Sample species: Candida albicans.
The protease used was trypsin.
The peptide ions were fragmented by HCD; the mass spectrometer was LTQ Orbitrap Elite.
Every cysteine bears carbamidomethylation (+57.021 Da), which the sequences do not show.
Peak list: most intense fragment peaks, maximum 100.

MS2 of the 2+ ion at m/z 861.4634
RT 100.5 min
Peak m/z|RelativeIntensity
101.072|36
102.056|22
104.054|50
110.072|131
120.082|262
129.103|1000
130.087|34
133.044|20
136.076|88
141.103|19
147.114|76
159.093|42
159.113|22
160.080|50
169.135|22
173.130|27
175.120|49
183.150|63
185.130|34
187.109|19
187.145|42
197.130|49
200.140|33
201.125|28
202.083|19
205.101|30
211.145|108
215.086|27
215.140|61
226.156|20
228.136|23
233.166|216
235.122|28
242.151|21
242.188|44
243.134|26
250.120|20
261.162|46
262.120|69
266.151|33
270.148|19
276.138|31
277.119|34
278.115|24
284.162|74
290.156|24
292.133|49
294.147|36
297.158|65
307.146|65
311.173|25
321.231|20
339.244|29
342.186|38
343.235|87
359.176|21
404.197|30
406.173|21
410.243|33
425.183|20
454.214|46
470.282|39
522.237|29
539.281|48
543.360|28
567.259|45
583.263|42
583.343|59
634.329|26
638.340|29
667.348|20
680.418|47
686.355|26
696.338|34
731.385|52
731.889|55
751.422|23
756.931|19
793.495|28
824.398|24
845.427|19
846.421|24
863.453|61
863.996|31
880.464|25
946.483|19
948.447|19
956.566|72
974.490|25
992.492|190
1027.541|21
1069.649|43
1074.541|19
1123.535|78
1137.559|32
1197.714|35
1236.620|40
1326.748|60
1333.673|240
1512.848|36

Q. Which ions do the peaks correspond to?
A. 147.114: y1, 307.146: y2, 454.214: y3, 583.263: y4, 696.338: y5, 824.398: y6, 992.492: y8, 1123.535: y9, 1236.620: y10, 1333.673: y11, 731.385: y12²⁺, 261.162: b2, 129.103: y1-H2O, 130.087: y1-NH3, 974.490: y8-H2O, 233.166: a2, 297.158: PAQ internal, 339.244: IKP internal, 342.186: PIM internal, 410.243: PAQI internal, 470.282: KPIM internal, 638.340: PIMPAQ internal, 686.355: PAQIEF internal, 101.072: Imm-Q, 102.056: Imm-E, 104.054: Imm-M, 120.082: Imm-F, 133.044: Imm-C(cam), 731.889: y12²⁺ isotope

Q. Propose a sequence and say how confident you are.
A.
  FIKPIMPAQIEFCK: 99%